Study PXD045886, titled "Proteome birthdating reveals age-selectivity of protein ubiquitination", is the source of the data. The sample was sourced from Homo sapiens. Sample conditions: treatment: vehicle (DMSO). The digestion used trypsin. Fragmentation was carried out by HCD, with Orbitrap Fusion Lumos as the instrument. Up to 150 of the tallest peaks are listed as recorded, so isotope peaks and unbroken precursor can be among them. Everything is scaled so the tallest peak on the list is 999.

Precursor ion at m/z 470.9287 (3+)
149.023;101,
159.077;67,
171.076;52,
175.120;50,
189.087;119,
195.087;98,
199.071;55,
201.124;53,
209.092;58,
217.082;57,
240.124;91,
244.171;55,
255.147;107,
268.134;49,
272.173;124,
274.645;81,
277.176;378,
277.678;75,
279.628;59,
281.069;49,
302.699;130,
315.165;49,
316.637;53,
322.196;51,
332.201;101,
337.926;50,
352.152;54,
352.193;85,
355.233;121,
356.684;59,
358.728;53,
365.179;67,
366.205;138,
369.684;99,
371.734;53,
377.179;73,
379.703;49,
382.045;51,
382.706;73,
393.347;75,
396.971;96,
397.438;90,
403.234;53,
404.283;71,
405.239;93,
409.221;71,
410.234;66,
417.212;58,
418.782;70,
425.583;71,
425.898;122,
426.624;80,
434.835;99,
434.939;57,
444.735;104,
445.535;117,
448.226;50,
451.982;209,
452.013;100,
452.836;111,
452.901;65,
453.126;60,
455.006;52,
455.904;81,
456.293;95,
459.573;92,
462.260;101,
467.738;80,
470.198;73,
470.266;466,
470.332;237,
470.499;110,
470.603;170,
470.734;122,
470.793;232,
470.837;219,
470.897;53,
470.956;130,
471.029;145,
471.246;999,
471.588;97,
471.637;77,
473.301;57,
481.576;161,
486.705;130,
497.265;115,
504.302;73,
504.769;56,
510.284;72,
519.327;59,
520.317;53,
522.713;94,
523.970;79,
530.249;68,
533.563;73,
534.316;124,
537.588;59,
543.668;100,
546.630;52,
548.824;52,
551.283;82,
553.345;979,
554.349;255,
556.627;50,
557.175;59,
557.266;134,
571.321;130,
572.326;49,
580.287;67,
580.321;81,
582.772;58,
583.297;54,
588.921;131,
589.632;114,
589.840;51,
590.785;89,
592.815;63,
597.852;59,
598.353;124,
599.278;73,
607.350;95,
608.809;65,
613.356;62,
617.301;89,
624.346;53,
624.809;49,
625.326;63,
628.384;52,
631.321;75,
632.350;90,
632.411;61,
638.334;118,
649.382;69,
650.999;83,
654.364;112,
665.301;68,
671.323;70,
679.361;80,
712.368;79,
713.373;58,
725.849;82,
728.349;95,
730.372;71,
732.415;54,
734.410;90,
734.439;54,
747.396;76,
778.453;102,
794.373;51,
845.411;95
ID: DTAK[GG]SLQPLAPR (prob. 0.99)
Modifications: a diglycine remnant of ubiquitin on K4 | Theoretical neutral mass: 1409.7627 Da | Share of listed intensity explained: 19% | Cleavages seen: 6 of 11 | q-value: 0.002 | Species: Homo sapiens
Peak identities: y(1) (175.120), y(2) (272.173), y(4) (456.293), y(5) (553.345), y(5)++ (277.176), y(10)++ (597.852), b(2) (217.082), b(6) (730.372), y(2)-NH3 (255.147), b(2)-H2O (199.071), b(5)-H2O (599.278), b(6)-H2O (712.368), b(6)-H2O++ (356.684), a(2) (189.087), int(K[GG]SLQ) (571.321), y(5)++ isotope (277.678), y(5) isotope (554.349), int(K[GG]SLQ) isotope (572.326), b(6)-H2O isotope (713.373)